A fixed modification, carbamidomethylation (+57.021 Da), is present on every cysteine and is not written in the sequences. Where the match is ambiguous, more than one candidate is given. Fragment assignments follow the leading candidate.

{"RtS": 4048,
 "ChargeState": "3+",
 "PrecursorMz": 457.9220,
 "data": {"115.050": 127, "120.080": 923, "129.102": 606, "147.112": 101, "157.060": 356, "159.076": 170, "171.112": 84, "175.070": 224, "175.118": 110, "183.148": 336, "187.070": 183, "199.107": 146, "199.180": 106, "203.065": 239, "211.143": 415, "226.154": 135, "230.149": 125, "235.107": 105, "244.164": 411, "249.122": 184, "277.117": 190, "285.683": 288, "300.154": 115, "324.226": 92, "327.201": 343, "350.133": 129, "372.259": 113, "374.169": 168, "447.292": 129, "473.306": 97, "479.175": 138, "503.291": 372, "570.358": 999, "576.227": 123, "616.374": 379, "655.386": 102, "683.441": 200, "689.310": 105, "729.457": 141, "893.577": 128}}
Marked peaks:
570.358 → y5
120.080 → imm(F)
129.102 → y1-H2O
211.143 → int(PL)
244.164 → y2
327.201 → int(PTK)
183.148 → int(PL-CO)
285.683 → y5++
203.065 → b2
175.070 → a2
683.441 → y6
277.117 → int(FE)
249.122 → int(FE-CO)
374.169 → int(FEP)
199.107 → int(PT)
479.175 → b4
226.154 → y2-H2O
350.133 → b3
447.292 → y8++
893.577 → y8
230.149 → int(TK)
576.227 → b5
372.259 → y3
689.310 → b6
147.112 → y1
473.306 → y4
324.226 → int(PLL)
171.112 → int(PT-CO)
Matches: {"SDFEPLLPTKPK": 0.99}
PTMs: none
Share of listed intensity explained: 76%
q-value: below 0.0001
Organism: Sparus aurata
Residues the ladder does not order: S1-D2

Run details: The sample is from Sparus aurata. Experimental condition: material: skin mucus; treatment: hypoxia. Peptides were generated by digestion with trypsin. Note that the instrument was Q Exactive.